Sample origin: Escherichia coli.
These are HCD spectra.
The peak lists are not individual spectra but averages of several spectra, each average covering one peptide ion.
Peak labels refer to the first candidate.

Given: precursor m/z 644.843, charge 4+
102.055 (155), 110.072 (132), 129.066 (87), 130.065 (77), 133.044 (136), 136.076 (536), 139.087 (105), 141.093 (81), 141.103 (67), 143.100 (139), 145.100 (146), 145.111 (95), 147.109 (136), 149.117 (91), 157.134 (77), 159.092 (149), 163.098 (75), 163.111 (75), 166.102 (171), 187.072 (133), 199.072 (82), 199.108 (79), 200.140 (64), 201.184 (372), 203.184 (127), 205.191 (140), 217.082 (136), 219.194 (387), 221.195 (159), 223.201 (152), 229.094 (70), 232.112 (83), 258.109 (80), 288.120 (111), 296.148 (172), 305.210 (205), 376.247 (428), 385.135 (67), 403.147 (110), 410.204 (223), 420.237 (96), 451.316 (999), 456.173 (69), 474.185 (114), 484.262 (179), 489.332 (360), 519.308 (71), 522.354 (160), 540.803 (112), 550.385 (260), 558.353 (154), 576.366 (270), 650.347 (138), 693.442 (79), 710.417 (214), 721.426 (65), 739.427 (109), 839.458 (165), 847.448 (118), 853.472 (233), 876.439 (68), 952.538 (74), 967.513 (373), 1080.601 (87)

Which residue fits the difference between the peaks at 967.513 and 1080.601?
The residue matching the gap of 113.088 is leucine or isoleucine (L/I), residue mass 113.084.

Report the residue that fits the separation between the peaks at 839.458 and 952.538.
The two peaks differ by 113.080; this matches leucine or isoleucine (L/I), residue mass 113.084.

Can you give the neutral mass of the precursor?
It comes to 2575.343 Da, via (m/z − 1.00728) × 4.

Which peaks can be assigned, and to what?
{"y1": 451.316, "y2": 550.385, "y3": 710.417, "y4": 839.458, "y4++": 420.237, "y5": 952.538, "b1": 376.247, "b2": 489.332, "b3": 576.366, "b4": 739.427, "b5": 853.472, "b6": 967.513, "b7": 1080.601, "b3-H2O": 558.353, "b4-H2O": 721.426, "int(AD)": 187.072, "int(DT-H2O)": 199.072, "int(DT)": 217.082, "int(NN)": 229.094, "int(DAA)": 258.109, "int(ADT)": 288.120, "int(ADTD)": 403.147, "imm. E": 102.055, "imm. C(cam)": 133.044, "imm. Y": 136.076, "tag ion": 305.210}

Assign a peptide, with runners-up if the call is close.
[+304.2054]-ALSYNNIADTDAALEC[+57.0215]VK[+304.2054] [99%]

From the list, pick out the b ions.
b1, b2, b3, b4, b5, b6 and b7.

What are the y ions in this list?
y1, y2, y3, y4 and y5.